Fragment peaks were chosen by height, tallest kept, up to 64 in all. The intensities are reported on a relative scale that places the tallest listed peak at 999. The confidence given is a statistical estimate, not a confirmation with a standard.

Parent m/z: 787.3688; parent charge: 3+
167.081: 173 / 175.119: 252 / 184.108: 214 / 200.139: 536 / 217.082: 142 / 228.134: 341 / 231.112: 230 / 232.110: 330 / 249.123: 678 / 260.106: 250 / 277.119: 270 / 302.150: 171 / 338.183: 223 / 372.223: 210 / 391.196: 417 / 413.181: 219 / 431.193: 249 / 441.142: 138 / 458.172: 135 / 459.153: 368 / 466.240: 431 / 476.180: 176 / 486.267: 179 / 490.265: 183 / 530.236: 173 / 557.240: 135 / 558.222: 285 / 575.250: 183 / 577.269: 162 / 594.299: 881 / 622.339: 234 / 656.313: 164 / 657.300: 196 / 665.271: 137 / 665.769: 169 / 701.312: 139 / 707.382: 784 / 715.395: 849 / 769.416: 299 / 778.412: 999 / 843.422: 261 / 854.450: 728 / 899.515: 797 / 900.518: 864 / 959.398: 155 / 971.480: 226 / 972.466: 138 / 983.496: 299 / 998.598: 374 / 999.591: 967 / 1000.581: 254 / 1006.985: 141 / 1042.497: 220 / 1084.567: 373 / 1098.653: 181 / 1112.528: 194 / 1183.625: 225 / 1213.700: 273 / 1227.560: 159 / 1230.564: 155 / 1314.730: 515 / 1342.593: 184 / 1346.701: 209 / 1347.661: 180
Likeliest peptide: EFATVDKNLDDEEFLQQYR [very high, 99%]
Elemental formula: C104H154N26O37
Matched intensity: 29%
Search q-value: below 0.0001
Species: Cricetulus griseus
Neutral mass: 2359.085 Da
Order not shown by the fragments: E1-F2, T4-L9
Assignments:
175.119  y1
338.183  y2
466.240  y3
594.299  y4
707.382  y5
854.450  y6
983.496  y7
1112.528  y8
1227.560  y9
1342.593  y10
1006.985  y16^2
1042.497  y17^2
277.119  b2
577.269  y4-NH3
431.193  b4-H2O
1230.564  b11-H2O
249.123  a2
Another precursor seems to contribute: NIYVLQELDNPGAK/2 at m/z 787.41, with b2 228.134, y4 372.223, b3 391.196, y5 486.267, b4 490.265, y8 843.422, y9 971.480, y10 1084.567, y11 1183.625, y12 1346.701

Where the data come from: The sample is from Cricetulus griseus. The peptides result from digestion with trypsin. The mass spectrometer used was Orbitrap Eclipse, with HCD as the fragmentation method.